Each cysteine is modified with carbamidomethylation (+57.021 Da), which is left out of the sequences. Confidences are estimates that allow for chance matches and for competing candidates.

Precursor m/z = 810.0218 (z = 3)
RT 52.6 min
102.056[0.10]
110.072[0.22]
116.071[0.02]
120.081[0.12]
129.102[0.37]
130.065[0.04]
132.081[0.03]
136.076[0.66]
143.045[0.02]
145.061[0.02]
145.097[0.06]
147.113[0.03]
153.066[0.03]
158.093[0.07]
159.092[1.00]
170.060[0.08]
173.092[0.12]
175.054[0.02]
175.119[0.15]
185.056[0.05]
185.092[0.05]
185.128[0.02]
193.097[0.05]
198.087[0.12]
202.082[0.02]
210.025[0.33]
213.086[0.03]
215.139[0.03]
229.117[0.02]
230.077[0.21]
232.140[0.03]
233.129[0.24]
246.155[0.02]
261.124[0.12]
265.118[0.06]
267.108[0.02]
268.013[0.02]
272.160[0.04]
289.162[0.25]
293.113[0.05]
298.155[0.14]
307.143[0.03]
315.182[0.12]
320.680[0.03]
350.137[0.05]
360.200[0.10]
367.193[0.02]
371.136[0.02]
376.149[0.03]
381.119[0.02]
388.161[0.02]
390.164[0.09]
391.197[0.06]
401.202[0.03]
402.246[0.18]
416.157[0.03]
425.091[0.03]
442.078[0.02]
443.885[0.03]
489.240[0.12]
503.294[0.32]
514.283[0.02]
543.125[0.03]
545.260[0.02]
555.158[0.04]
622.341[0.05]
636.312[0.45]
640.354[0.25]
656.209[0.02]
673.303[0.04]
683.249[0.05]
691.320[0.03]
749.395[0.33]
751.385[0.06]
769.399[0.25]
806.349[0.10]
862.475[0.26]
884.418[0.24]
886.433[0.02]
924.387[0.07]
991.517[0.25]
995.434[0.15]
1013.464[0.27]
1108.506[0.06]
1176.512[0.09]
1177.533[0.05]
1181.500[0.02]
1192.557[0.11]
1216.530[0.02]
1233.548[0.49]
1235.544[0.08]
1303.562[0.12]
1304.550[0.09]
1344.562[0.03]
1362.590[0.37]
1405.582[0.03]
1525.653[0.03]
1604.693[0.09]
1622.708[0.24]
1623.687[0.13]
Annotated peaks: 175.119: y1; 232.140: y2; 289.162: y3; 402.246: y4; 503.294: y5; 640.354: y6; 320.680: y6^2; 769.399: y7; 884.418: y8; 1013.464: y9; 1233.548: y11; 1362.590: y12; 1525.653: y13; 1622.708: y14; 230.077: b2; 416.157: b3; 691.320: b5; 806.349: b6; 158.093: y1-NH3; 622.341: y6-H2O; 751.385: y7-H2O; 1216.530: y11-NH3; 1604.693: y14-H2O; 673.303: b5-H2O; 202.082: a2; 388.161: a3; 185.092: DP-CO internal; 213.086: DP internal; 215.139: TI internal; 233.129: PY-CO internal; 261.124: PY internal; 265.118: YE-CO internal; 267.108: EH internal; 272.160: TIG internal; 293.113: YE internal; 315.182: WK internal; 350.137: YEG internal; 376.149: DPY internal; 390.164: PYE internal; 391.197: KFD internal; 102.056: imm E; 110.072: imm H; 120.081: imm F; 136.076: imm Y; 159.092: imm W
Interpretation: DNWKFDPYEGYEDEHTIGGR
ID confidence: secure, 99%
Mods: none
Matched intensity: 60%
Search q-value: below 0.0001
Protein match: Putative peptidase (ygeY, A0A0B7GUD4)
Position in protein: 90-109
Neutral mass: 2427.044 Da
Residues the ladder does not order: D1-N2, K4-F5, G10-Y11

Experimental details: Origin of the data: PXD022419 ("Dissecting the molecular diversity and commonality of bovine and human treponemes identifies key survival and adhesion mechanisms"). Sample conditions: material: cell pellet. The proteins were cleaved with trypsin. The instrument used was Q Exactive.